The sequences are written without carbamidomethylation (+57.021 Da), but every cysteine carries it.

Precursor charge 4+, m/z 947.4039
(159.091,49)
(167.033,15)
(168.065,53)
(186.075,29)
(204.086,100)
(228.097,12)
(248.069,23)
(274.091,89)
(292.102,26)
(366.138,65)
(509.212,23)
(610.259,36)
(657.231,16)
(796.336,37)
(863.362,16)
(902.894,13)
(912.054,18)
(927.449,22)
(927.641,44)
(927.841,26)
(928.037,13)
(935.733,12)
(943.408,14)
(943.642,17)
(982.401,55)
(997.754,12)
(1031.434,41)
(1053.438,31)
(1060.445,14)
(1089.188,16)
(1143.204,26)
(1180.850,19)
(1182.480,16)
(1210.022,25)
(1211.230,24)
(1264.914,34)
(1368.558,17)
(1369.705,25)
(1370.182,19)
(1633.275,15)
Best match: SCAAGARPPASPEPCHGTPCPPYWEAGEWTSCSR
Estimated confidence: 0.90
Molecular formula: C160H232N48O52S4
Precursor mass error: -0.1 ppm
Cleavages seen: 10 of 33
What each peak is: 159.091 (imm. W), 248.069 (b2), 509.212 (y4), 610.259 (y5), 796.336 (y6), 863.362 (y14^2+), 902.894 (b18^2+), 912.054 (b25^3+), 935.733 (b26^3+), 982.401 (y8), 997.754 (b28^3+), 1031.434 (b20^2+), 1053.438 (y9), 1182.480 (y10), 1210.022 (b23^2+), 1368.558 (y11)

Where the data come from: Proteins were digested with trypsin. The experiment used HCD for fragmentation.